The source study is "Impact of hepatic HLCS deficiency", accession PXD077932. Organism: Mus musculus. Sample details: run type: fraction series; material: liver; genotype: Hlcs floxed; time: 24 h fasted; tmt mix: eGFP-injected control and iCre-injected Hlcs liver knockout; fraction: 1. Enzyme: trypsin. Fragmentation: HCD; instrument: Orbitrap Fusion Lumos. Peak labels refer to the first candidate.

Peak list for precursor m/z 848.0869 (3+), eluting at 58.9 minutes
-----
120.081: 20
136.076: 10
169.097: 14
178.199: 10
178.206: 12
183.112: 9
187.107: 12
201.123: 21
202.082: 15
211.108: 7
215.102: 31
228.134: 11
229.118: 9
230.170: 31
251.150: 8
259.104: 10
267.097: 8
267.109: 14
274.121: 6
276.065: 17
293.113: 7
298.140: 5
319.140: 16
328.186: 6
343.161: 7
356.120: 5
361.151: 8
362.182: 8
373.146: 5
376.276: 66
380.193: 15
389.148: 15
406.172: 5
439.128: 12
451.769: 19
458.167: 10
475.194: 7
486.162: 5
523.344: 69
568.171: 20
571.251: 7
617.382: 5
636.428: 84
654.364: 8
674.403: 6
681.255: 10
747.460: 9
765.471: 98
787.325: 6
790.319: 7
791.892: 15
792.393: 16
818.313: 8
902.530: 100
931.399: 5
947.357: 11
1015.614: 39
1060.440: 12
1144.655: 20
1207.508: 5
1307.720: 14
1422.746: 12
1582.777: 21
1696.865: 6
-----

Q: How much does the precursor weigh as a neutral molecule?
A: 2541.239 Da, found by subtracting 1.00728 from the m/z and multiplying the difference by 3.

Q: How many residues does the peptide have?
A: 19 residues long.

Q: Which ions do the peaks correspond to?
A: y1 +K[TMT6plex] 376.276, y2 +F 523.344, y3 +L 636.428, y4 +E 765.471, y5 +H 902.530, y5++ 451.769, y6 +L 1015.614, y7 +E 1144.655, y8 +Y 1307.720, y8++ 654.364, y9 +D 1422.746, y10 +C[Carbamidomethyl] 1582.777, y10++ 791.892, b2 +VD 215.102, b3 +L 328.186, y4-H2O 747.460, a2 187.107, int DL-CO 201.123, int NS 202.082, int LN 228.134, int DL 229.118, int LH 251.150, int SNG 259.104, int HE 267.109, int IC[Carbamidomethyl] 274.121, int C[Carbamidomethyl]D 276.065, int YE 293.113, int NGF 319.140, int DLN 343.161, int ELH-H2O 362.182, int NSNG 373.146, int ELH 380.193, int IC[Carbamidomethyl]D 389.148, int SNGF 406.172, int C[Carbamidomethyl]DY 439.128, int C[Carbamidomethyl]DYE 568.171, Imm-F 120.081, Imm-Y 136.076, intact tag 230.170, y10++ iso1 792.393

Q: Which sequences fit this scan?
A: VDLNSNGFIC[Carbamidomethyl]DYELHELFK[TMT6plex]
Reliability: very strong

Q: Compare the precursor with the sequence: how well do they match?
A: The expected m/z is 848.0877, making the error -0.9 ppm.

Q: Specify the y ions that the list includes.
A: y1, y2, y3, y4, y5, y6, y7, y8, y9 and y10.